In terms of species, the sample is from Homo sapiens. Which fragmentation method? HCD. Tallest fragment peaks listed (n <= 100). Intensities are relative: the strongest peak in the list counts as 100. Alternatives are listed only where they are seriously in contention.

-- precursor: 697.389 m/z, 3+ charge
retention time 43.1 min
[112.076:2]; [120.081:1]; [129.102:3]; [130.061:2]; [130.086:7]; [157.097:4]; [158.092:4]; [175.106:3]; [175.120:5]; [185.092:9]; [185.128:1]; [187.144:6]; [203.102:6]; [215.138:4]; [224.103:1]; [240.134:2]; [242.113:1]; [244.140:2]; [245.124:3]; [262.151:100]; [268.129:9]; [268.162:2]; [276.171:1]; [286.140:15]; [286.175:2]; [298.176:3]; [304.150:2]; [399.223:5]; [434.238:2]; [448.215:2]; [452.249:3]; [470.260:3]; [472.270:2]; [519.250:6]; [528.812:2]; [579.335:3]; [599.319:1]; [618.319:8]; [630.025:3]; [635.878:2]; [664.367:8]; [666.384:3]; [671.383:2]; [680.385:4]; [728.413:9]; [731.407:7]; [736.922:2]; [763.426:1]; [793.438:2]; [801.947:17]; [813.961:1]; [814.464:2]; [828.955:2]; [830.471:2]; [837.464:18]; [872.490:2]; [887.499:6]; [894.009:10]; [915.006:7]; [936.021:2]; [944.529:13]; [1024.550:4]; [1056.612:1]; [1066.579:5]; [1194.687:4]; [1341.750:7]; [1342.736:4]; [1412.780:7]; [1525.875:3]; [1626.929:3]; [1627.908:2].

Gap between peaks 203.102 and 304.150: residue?
The difference is 101.048, which corresponds to threonine (T), residue mass 101.048.

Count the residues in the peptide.
Its length is 19 residues.

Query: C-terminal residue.
Arginine, R.

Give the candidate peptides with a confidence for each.
TTTLAFKFRHGVIVAADSR
ID confidence: confident

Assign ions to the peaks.
F immonium = 120.081, int. GV-CO = 129.102, int. GV = 157.097, y1-NH3 = 158.092, a2 = 175.106, y1 = 175.120, b2-H2O = 185.092, int. LA = 185.128, int. TL-CO = 187.144, b2 = 203.102, int. TL = 215.138, y2-H2O = 244.140, y2-NH3 = 245.124, y2 = 262.151, int. FK = 276.171, b3-H2O = 286.140, int. TLA = 286.175, b3 = 304.150, b4-H2O = 399.223, y4 = 448.215, b5-H2O = 470.260, y5 = 519.250, int. FKFR = 579.335, y6 = 618.319, y17^3 = 630.025, y12^2 = 664.367, b12^2 = 680.385, y13^2 = 728.413, y7 = 731.407, b13^2 = 736.922, b7 = 763.426, y14-NH3^2 = 793.438, y14^2 = 801.947, y15-NH3^2 = 828.955, y8 = 830.471, y15^2 = 837.464, y9 = 887.499, y16^2 = 894.009, b17^2 = 915.006, y17-NH3^2 = 936.021, y17^2 = 944.529, y10 = 1024.550, b12-H2O = 1341.750, b12-NH3 = 1342.736